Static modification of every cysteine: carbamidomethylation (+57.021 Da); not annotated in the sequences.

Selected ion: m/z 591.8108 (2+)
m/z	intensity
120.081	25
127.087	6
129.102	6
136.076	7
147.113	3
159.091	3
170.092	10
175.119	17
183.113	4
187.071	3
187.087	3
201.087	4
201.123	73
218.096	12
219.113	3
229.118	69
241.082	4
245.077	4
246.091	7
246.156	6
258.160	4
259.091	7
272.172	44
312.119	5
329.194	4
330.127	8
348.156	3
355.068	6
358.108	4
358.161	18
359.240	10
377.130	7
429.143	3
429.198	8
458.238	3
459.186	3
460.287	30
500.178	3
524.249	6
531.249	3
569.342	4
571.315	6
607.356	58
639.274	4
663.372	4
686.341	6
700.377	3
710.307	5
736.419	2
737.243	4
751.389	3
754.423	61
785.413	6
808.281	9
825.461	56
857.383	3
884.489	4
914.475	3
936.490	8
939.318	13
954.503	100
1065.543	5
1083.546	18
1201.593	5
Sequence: VEEAFFTLAR (99%)
Modifications: none
Chemical formula: C55H83N13O16
Mass error: -0.9 ppm
Explained intensity: 71%
Source protein: Ras-related protein Rab-8B (RAB8B, Q92930)
Location: 158-167
Taxon: Homo sapiens
Order not shown by the fragments: none
Matched peaks: 120.081 (imm F), 175.119 (y1), 201.087 (int EA), 201.123 (a2), 219.113 (int AF), 229.118 (b2), 241.082 (int EE-H2O), 246.156 (y2), 259.091 (int EE), 312.119 (int EEA-H2O), 330.127 (int EEA), 348.156 (int EAF), 358.161 (b3), 359.240 (y3), 429.198 (b4), 460.287 (y4), 607.356 (y5), 736.419 (y6-H2O), 754.423 (y6), 825.461 (y7), 936.490 (y8-H2O), 954.503 (y8), 1065.543 (y9-H2O), 1083.546 (y9)

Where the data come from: Taxonomy: Homo sapiens. Tandem mass spectra were obtained by HCD.